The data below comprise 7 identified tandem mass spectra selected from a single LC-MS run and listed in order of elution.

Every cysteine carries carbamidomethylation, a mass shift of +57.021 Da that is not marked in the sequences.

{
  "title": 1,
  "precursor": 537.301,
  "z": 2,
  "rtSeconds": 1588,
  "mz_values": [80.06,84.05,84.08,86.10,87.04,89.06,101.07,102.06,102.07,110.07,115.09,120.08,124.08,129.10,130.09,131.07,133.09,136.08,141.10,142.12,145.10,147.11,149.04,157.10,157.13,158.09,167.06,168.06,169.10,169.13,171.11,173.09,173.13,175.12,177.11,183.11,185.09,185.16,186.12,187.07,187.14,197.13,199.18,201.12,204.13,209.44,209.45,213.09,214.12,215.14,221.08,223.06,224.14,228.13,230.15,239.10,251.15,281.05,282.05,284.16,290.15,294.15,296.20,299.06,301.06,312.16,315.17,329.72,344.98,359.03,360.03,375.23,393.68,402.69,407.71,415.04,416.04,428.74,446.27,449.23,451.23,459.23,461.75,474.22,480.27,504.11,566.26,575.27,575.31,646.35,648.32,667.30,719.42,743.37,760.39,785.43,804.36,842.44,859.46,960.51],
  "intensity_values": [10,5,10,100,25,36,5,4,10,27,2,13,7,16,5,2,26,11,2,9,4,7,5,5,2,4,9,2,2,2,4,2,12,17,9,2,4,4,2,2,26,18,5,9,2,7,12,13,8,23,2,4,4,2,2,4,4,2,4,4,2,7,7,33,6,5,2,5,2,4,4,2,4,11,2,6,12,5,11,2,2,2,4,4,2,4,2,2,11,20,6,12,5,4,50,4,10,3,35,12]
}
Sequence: ITVNAEATVR
Confidence: 0.99
Formula: C45H80N14O16
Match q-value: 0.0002
Explained peaks: L/I immonium at 86.10, y7+ at 760.39, y8+ at 859.46, a2+ at 187.14, b2+ at 215.14, y6+ at 646.35, b2-H2O+ at 197.13, y1+ at 175.12, y9+ at 960.51, y4+ at 446.27, y5+ at 575.31, b3-H2O+ at 296.20, E-H2O immonium at 84.05, E immonium at 102.06, y7-NH3+ at 743.37, y1-NH3+ at 158.09, y8-NH3+ at 842.44, y3+ at 375.23, y6-NH3++ at 315.17

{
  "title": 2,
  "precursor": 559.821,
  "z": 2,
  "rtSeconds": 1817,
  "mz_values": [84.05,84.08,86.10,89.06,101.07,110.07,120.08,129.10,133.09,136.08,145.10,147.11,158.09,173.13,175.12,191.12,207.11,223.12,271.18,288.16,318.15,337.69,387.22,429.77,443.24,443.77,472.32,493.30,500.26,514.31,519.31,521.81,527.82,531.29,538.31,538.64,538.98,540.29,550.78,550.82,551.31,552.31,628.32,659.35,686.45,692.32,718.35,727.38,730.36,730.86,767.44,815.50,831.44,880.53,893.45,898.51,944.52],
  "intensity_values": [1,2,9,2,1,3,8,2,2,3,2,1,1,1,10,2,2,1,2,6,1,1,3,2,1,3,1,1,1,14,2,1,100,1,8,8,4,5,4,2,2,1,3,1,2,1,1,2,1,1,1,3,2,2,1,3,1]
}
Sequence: M[+15.9949]RETLAILR
Confidence: 0.90
Formula: C47H87N15O14S
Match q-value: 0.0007
Explained peaks: p-CH4SO++ at 527.82, y1+ at 175.12, L/I immonium at 86.10, y7+ at 815.50, b7+ at 831.44, p-H2O++ at 550.82, p-NH3++ at 551.31, y2-NH3+ at 271.18, b8-CH4SO+ at 880.53, y6+ at 686.45, b7-CH4SO+ at 767.44, y1-NH3+ at 158.09, b8+ at 944.52, y4+ at 472.32, E-H2O immonium at 84.05, b6+ at 718.35

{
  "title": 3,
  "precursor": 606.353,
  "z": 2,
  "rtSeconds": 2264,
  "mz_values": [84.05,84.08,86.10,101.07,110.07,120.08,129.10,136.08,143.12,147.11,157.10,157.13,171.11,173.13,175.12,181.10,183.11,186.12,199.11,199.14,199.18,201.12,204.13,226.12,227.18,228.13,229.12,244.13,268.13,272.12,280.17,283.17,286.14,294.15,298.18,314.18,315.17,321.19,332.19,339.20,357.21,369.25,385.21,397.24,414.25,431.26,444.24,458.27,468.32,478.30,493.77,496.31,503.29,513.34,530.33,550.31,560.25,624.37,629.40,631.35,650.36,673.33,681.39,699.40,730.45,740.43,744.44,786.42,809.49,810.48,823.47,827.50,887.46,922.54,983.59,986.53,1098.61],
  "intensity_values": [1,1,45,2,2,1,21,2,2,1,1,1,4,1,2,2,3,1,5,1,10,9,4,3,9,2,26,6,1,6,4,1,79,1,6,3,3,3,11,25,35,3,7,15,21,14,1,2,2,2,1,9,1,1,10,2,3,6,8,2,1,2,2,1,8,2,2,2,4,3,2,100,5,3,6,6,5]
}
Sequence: IDGVPTVVVQGK
Confidence: 0.99
Formula: C54H94N14O17
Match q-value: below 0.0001
Explained peaks: y8+ at 827.50, b3+ at 286.14, L/I immonium at 86.10, y7-NH3++ at 357.21, b2+ at 229.12, y8++ at 414.25, y1-H2O+ at 129.10, internal VPTV at 397.24, y4+ at 431.26, y3+ at 332.19, y5+ at 530.33, a2+ at 201.12, internal PTVVV at 496.31, y6+ at 629.40, y7+ at 730.45, b4+ at 385.21, internal PTVVVQ at 624.37, internal DGV at 272.12, y10+ at 983.59, internal VPT at 298.18, internal PT at 199.11, y11+ at 1098.61, y2+ at 204.13, internal VPT-H2O at 280.17, y8-H2O+ at 809.49, internal PT-CO at 171.11, y3-H2O+ at 314.18, y3-NH3+ at 315.17, y8-NH3+ at 810.48, internal VQ at 228.13, Q immonium at 101.07, internal PT-H2O at 181.10, y1+ at 147.11, b3-H2O+ at 268.13, internal VV at 199.14, Q-NH3 immonium at 84.05, K-NH3 immonium at 84.08, y2-H2O+ at 186.12, internal GV at 157.10
Likely co-fragmented peptide: ILVTLLHEM[+15.9949]K/2 at m/z 606.85, with b2+ at 227.18, y2+ at 294.15, y4+ at 560.25, y5+ at 673.33, y6+ at 786.42, y7+ at 887.46, y8+ at 986.53

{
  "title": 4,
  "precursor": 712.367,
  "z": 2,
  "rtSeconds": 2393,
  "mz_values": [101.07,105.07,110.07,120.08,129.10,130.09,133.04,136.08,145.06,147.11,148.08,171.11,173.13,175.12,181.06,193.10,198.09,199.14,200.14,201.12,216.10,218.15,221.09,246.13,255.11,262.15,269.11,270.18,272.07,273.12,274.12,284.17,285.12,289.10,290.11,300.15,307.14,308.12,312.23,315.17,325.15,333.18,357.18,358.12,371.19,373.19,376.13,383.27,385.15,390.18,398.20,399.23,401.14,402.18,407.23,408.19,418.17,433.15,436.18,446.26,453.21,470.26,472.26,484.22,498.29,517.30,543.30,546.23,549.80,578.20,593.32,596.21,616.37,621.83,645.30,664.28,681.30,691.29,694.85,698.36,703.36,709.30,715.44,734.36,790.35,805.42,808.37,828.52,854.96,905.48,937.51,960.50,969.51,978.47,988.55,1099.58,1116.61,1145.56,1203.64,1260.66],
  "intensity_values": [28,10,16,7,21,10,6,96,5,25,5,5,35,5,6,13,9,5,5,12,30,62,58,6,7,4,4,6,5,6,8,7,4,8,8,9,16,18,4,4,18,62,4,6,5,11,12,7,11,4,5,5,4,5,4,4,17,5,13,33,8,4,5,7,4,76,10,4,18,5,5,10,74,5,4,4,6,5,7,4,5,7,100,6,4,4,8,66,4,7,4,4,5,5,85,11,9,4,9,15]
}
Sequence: YGSQCIVVAIDAK
Confidence: 0.99
Formula: C62H102N16O20S
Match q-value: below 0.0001
Explained peaks: y7+ at 715.44, Y immonium at 136.08, y9+ at 988.55, y5+ at 517.30, y6+ at 616.37, y8+ at 828.52, y2+ at 218.15, y3+ at 333.18, b2+ at 221.09, y4+ at 446.26, internal SQ at 216.10, Q immonium at 101.07, y1+ at 147.11, y1-H2O+ at 129.10, y10-H2O++ at 549.80, b3+ at 308.12, b4-H2O+ at 418.17, y12+ at 1260.66, a2+ at 193.10, b4+ at 436.18, y2-NH3+ at 201.12, internal SQC at 376.13, internal CIV at 373.19, y10-NH3+ at 1099.58, y1-NH3+ at 130.09, b5+ at 596.21, y10+ at 1116.61, y11+ at 1203.64, internal AID at 300.15, internal SQ-H2O at 198.09, internal CI at 274.12, b3-H2O+ at 290.11, internal QC at 289.10, b7+ at 808.37, internal IVVA at 383.27, internal GSQ-H2O at 255.11, b6+ at 709.30, internal CI-CO at 246.13, a6+ at 681.30, C(cam) immonium at 133.04, internal GSQ at 273.12, internal VVA at 270.18, internal SQC-H2O at 358.12, y2-H2O+ at 200.14, y11-H2O++ at 593.32, internal GSQC at 433.15, internal CIVV at 472.26, internal GS at 145.06, b5-H2O+ at 578.20, p-H2O++ at 703.36, internal VV at 199.14, y12-H2O++ at 621.83, internal VAID at 399.23, internal AIDA at 371.19, b9+ at 978.47, b6-H2O+ at 691.29, internal QCI at 402.18, internal VA at 171.11, b7-H2O+ at 790.35, a4+ at 408.19, y3-H2O+ at 315.17, internal IVV at 312.23

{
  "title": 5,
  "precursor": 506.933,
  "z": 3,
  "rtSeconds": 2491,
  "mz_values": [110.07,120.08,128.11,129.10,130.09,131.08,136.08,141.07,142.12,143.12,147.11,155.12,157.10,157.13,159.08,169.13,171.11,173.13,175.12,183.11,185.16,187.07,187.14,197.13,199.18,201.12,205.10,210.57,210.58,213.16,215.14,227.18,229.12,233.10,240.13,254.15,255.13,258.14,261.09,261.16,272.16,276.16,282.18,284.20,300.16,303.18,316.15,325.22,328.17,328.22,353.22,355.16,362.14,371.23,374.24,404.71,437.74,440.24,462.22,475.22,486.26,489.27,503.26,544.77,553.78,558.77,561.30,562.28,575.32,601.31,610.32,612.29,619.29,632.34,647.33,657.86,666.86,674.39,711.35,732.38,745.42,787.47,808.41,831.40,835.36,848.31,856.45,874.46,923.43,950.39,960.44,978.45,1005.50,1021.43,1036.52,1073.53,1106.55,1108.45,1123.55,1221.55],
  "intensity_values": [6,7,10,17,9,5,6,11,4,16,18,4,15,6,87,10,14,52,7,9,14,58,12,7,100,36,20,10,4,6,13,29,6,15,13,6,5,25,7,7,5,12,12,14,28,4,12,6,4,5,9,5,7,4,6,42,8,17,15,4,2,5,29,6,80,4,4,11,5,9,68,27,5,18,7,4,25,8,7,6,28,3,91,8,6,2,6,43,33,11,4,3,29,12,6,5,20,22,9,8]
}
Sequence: DALLTMELAREEK
Confidence: 0.99
Formula: C64H111N17O23S
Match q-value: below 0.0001
Explained peaks: a2+ at 159.08, y9++ at 553.78, y10++ at 610.32, b2+ at 187.07, y7+ at 874.46, y8++ at 503.26, y8+ at 1005.50, y6+ at 745.42, b3+ at 300.16, y2-H2O+ at 258.14, y11++ at 666.86, y9+ at 1106.55, y1+ at 147.11, y5+ at 632.34, y1-H2O+ at 129.10, y2+ at 276.16, y10-H2O++ at 601.31, y1-NH3+ at 130.09, y7++ at 437.74, internal TME at 362.14, y9-H2O++ at 544.77, y7-H2O+ at 856.45, internal LLT at 328.22, a3+ at 272.16, y4+ at 561.30, y11-H2O++ at 657.86, internal LTME at 475.22
Likely co-fragmented peptide: IIGLSIDPVGDHQR/3 at m/z 507.28, with y1+ at 175.12, b2+ at 227.18, b3+ at 284.20, y2+ at 303.18, y3+ at 440.24, y5+ at 612.29, y6+ at 711.35, y7+ at 808.41, y8+ at 923.43, y9+ at 1036.52, y10+ at 1123.55

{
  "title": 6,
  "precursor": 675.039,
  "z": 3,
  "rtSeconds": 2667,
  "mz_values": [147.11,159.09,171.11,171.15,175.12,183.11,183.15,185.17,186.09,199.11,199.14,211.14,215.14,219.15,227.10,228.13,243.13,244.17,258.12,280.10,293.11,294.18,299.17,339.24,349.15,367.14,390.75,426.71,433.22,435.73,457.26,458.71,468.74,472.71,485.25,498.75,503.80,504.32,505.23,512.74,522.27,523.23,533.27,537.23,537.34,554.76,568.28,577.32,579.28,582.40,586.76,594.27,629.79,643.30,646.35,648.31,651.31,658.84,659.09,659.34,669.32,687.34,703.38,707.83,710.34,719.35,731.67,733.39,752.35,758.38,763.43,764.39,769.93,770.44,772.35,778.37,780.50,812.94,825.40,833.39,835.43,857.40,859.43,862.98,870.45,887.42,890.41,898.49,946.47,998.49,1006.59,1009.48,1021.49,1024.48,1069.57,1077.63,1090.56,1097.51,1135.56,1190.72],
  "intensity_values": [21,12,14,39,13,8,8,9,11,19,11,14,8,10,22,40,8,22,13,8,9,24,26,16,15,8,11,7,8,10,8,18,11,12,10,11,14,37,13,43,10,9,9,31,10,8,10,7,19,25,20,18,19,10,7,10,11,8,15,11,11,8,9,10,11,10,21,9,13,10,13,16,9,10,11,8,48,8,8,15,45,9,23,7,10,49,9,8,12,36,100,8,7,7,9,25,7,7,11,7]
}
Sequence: AGVAWYGQLAPEPTPLKPK
Confidence: 0.99
Formula: C96H147N23O25
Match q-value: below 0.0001
Explained peaks: y9+ at 1006.59, y7+ at 780.50, b3+ at 228.13, b4+ at 299.17, y5+ at 582.40, y10+ at 1077.63, y2+ at 244.17, y1+ at 147.11, internal PLK at 339.24, internal YGQ at 349.15, b8+ at 833.39, y9++ at 503.80, W immonium at 159.09, b9+ at 946.47, y7++ at 390.75, b6+ at 648.31, y14++ isotope at 770.44, internal PTPLK at 537.34, b5+ at 485.25, y14++ at 769.93, a5+ at 457.26, y16++ at 898.49, y11+ at 1190.72
Likely co-fragmented peptide: RGDIGSTAEHYALEAFER/3 at m/z 674.66, with y1+ at 175.12, y4+ at 522.27, y5+ at 651.31, b8+ at 758.38, y7+ at 835.43, b9+ at 887.42, y8+ at 998.49, b10+ at 1024.48, y9+ at 1135.56

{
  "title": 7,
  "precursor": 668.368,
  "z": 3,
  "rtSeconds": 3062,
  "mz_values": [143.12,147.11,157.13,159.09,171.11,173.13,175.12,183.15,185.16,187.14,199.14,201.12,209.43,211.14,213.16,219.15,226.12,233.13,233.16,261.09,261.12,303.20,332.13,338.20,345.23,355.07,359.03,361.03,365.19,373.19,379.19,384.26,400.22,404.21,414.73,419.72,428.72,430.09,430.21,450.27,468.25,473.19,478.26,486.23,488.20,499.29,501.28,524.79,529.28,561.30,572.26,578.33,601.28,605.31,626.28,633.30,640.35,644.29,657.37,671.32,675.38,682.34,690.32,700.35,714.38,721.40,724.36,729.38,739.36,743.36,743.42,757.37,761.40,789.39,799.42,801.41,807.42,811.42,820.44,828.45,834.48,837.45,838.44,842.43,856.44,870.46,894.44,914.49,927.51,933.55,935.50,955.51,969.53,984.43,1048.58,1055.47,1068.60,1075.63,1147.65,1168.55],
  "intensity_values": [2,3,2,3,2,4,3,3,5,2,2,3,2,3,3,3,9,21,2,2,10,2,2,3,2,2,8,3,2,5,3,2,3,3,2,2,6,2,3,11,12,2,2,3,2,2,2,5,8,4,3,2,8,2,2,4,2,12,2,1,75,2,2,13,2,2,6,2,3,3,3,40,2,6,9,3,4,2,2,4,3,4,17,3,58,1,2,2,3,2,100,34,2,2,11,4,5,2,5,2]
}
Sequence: GVKDEDIVVLPYPQFGVK
Confidence: 0.99
Formula: C94H147N21O27
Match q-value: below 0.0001
Explained peaks: y8+ at 935.50, y6+ at 675.38, b8+ at 856.44, b7+ at 757.37, b9+ at 955.51, internal PY-CO at 233.13, y7+ at 838.44, y8++ at 468.25, b6+ at 644.29, y9+ at 1048.58, y4+ at 450.27, internal PY at 261.12, internal PQ at 226.12, internal PQFGV at 529.28, b8++ at 428.72, y9++ at 524.79, y10+ at 1147.65, internal PQF at 373.19, internal IV-CO at 185.16, b10+ at 1068.60, a8+ at 828.45, internal PYPQF at 633.30, y5-NH3+ at 561.30, b7-H2O+ at 739.36, y1+ at 147.11, internal LP at 211.14, internal PYPQ at 486.23, b7++ at 379.19, internal IV at 213.16, internal LP-CO at 183.15, internal PQFG at 430.21, y6++ at 338.20, a9+ at 927.51, b4+ at 400.22, y3+ at 303.20, internal PYPQFG at 690.32, a7+ at 729.38, internal VV at 199.14, internal DEDI at 473.19, b9++ at 478.26, internal KDED at 488.20, y7++ at 419.72, y5+ at 578.33, b6-H2O+ at 626.28, b16-H2O++ at 870.46
Likely co-fragmented peptide: KYEDYGVEAIIYTDIGR/3 at m/z 669.00, with y1+ at 175.12, y3+ at 345.23, y6+ at 724.36, y7+ at 837.45, b8+ at 984.43, b9+ at 1055.47, b10+ at 1168.55

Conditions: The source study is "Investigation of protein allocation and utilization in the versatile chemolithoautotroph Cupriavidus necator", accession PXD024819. The sample comes from Cupriavidus necator H16. Recorded for this sample: strain: H16 (DSM 428); genome: GCA_000009285.2; material: whole cells; setting: chemostat steady state; medium: minimal medium, ammonium limitation (fructose carbon source); dilution rate: 0.25 per hour. Protease for the digest: trypsin. Spectra were acquired by HCD fragmentation; the instrument was Q Exactive HF.